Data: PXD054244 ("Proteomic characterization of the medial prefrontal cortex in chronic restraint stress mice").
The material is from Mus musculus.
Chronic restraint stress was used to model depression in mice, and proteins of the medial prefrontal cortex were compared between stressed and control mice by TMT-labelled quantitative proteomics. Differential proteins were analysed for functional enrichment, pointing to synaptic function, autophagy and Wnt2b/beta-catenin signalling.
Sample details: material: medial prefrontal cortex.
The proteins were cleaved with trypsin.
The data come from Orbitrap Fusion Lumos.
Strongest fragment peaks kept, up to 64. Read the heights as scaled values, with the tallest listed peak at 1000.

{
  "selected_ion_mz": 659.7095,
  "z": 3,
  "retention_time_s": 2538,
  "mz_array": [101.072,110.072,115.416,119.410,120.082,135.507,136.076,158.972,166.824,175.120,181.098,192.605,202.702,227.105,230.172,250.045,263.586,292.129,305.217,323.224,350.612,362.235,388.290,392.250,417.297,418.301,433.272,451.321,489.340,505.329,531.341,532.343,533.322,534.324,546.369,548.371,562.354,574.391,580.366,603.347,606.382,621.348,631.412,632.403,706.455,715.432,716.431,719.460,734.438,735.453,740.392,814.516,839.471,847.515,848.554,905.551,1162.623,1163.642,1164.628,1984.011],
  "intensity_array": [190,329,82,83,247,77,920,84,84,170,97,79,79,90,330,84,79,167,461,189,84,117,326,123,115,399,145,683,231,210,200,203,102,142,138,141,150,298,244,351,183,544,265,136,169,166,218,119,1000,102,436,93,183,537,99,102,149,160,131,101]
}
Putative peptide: [TMTpro]-GATSLIYQVC[Carbamidomethyl]EK[TMTpro], 99%
Modifications: a TMTpro tag on the N-terminus, carbamidomethylation on C10 and a TMTpro tag on K12; Theoretical neutral mass: 1976.0898 Da; Matched intensity: 49%; Bond coverage: 10 of 11; Source protein: Leucine-rich repeat serine/threonine-protein kinase 2 (Lrrk2, Q5S006); Species: Mus musculus; Observed mass: 1976.107 Da; Order not shown by the fragments: Y7-Q8
Assigned peaks: 451.321 y1, 580.366 y2, 740.392 y3, 839.471 y4, 362.235 b1, 433.272 b2, 534.324 b3, 621.348 b4, 734.438 b5, 847.515 b6, 562.354 y2-H2O, 603.347 b4-H2O, 716.431 b5-H2O, 292.129 internal YQ, 101.072 imm. Q, 136.076 imm. Y, 305.217 tag ion